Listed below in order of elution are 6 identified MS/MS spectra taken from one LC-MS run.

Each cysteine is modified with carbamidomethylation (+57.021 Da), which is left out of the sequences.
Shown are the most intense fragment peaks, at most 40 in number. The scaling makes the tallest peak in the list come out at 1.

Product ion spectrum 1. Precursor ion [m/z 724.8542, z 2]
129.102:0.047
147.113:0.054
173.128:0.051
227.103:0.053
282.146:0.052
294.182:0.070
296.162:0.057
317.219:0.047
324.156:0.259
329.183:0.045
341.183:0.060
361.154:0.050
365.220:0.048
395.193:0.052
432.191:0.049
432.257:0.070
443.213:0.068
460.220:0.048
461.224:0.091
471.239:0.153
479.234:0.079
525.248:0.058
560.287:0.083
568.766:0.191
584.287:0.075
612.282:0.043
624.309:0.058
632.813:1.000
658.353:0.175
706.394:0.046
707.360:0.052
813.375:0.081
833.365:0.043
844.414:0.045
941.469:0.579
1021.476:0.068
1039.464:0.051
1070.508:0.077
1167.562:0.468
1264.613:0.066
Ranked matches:
- [Acetyl]-AAPPEPGEPEERK: confident
Chemical formula: C62H97N17O23
Theoretical neutral mass: 1447.6943 Da
From protein: Cytochrome c oxidase assembly protein COX20, mitochondrial (COX20, Q5RI15)
Residues the ladder does not order: A1-A2, G7-E8, P9-E10, E11-R12
Peak labels:
147.11 → y1
432.26 → y3
658.35 → y5
844.41 → y7
941.47 → y8
471.24 → y8++
1070.51 → y9
1167.56 → y10
584.29 → y10++
1264.61 → y11
632.81 → y11++
282.15 → b3
129.10 → y1-H2O
227.10 → int. PE
324.16 → int. PPE
395.19 → int. APPE

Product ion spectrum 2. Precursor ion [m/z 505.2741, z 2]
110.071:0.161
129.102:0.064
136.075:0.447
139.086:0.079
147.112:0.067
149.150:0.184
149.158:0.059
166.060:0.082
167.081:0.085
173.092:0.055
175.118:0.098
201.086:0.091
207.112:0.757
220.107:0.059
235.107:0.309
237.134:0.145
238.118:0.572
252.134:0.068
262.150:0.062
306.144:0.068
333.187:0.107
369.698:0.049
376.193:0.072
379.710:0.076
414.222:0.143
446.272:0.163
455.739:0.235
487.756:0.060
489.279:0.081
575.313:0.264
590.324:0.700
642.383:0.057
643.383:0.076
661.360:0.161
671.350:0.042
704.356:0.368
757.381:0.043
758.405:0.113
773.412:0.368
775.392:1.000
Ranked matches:
- VHGLEIEGR: probable
Chemical formula: C43H72N14O14
Theoretical neutral mass: 1008.5352 Da
From protein: Mitochondrial amidoxime-reducing component 1 (MTARC1, Q5VT66)
Residues the ladder does not order: G3-G8
Peak labels:
175.12 → y1
773.41 → y7
455.74 → y8++
237.13 → b2
110.07 → imm H
Probably co-isolated: AYAEELASR [z=2] - b2 235.11, y2 262.15, b3 306.14, y3 333.19, y4 446.27, y5 575.31, y6 704.36, y7 775.39

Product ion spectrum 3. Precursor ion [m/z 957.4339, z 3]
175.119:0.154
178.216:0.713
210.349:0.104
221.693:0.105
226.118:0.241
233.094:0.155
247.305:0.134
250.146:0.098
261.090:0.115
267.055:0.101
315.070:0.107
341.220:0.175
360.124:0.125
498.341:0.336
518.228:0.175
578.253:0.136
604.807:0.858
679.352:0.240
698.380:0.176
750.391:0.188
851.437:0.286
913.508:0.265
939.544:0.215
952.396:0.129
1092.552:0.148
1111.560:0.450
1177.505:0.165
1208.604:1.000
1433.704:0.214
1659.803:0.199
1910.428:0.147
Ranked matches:
- MEPDM[Oxidation]YWNKPEPQPPYTAASAQFR: probable
Chemical formula: C129H184N32O39S2
Theoretical neutral mass: 2869.2840 Da
From protein: Bestrophin-1 (BEST1, O76090)
Residues the ladder does not order: M1-E2, P3-K9, P10-E11, P12-Q13, P15-Y16, A19-F23
Peak labels:
175.12 → y1
679.35 → y6
750.39 → y7
851.44 → y8
1111.56 → y10
1208.60 → y11
604.81 → y11++
1433.70 → y13
1659.80 → y15
261.09 → b2
233.09 → a2
226.12 → int. PQ
360.12 → int. PDM[Oxidation]

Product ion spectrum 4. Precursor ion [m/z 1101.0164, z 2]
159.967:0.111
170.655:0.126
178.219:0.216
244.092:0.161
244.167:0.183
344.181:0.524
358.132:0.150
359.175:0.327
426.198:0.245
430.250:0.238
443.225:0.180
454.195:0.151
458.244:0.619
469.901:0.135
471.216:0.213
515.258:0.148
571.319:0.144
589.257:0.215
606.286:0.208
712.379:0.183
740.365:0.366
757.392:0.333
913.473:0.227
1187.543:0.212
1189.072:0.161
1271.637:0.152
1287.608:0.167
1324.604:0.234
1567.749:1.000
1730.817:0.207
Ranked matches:
- GGENIYPAELEDFFHTHPK: probable
Chemical formula: C101H141N25O31
Theoretical neutral mass: 2200.0225 Da
From protein: Medium-chain acyl-CoA ligase ACSF2, mitochondrial (ACSF2, Q96CM8)
Residues the ladder does not order: G1-E3, P7-D12, F13-H17, P18-K19
Peak labels:
244.17 → y2
913.47 → y7
1567.75 → y13
1730.82 → y14
244.09 → b3
358.13 → b4
471.22 → b5
454.20 → b5-NH3
443.23 → a5

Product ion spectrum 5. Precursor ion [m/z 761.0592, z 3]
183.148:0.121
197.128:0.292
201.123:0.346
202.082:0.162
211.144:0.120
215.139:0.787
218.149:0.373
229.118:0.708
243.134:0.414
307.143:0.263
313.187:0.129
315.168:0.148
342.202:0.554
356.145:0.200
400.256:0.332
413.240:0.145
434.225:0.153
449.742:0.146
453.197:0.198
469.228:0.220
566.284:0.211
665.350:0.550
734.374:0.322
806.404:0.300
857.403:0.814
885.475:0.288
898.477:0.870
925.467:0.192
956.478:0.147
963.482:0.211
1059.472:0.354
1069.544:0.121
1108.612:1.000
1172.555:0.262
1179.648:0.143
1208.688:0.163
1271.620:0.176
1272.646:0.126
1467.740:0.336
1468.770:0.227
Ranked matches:
- EILSNLGSPVVLCHNDLLCK: probable
Chemical formula: C98H165N27O31S2
Theoretical neutral mass: 2280.1606 Da
From protein: Ethanolamine kinase 1 (ETNK1, Q9HBU6)
Residues the ladder does not order: E1-I2, S4-L6, G7-S8, P9-V10, C13-L18, C19-K20
Peak labels:
307.14 → y2
1059.47 → y8
1172.56 → y9
1271.62 → y10
1467.74 → y12
734.37 → y12++
806.40 → y14++
963.48 → y17++
243.13 → b2
215.14 → a2
315.17 → int. LSN
Probably co-isolated: VELAPLPSWQPVGK [z=2] - b2 229.12, b3 342.20, y4 400.26, b4 413.24, y8 898.48, y10 1108.61, y11 1179.65

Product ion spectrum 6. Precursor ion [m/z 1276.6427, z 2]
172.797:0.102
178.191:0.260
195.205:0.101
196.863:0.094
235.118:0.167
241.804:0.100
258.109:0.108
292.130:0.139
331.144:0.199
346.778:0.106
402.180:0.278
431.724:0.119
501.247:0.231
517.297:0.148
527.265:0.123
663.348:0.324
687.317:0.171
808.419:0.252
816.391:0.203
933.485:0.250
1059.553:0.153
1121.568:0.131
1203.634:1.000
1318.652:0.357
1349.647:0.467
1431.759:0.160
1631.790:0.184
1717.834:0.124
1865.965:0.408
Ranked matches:
- AGMAAVADPHSLLDPNAIYQELQK: probable
Chemical formula: C112H178N30O36S
Theoretical neutral mass: 2551.2741 Da
From protein: Long-chain fatty acid transport protein 1 (SLC27A1, Q6PCB7)
Residues the ladder does not order: A1-A4, A7-D8, P9-L12, P15-A17, Y19-Q20, E21-K24
Peak labels:
517.30 → y4
808.42 → y6
1203.63 → y10
1318.65 → y11
1431.76 → y12
1865.97 → y16
933.49 → y16++
331.14 → b4
402.18 → b5
501.25 → b6
687.32 → b8
1349.65 → b14
1631.79 → b17
816.39 → b17++
235.12 → int. PH
258.11 → int. QE
292.13 → int. YQ
663.35 → int. PHSLLD

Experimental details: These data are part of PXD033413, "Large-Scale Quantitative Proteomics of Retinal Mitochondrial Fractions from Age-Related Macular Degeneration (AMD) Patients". Source organism: Homo sapiens. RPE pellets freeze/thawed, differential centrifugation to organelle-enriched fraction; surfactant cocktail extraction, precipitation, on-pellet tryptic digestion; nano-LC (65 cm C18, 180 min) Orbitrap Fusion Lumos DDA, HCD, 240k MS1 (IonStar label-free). Sample conditions: material: retinal pigment epithelium, organelle-enriched fraction; clinical group: no AMD (Minnesota Grading System stage 1). Cleaved with trypsin. Which instrument? Orbitrap Fusion Lumos.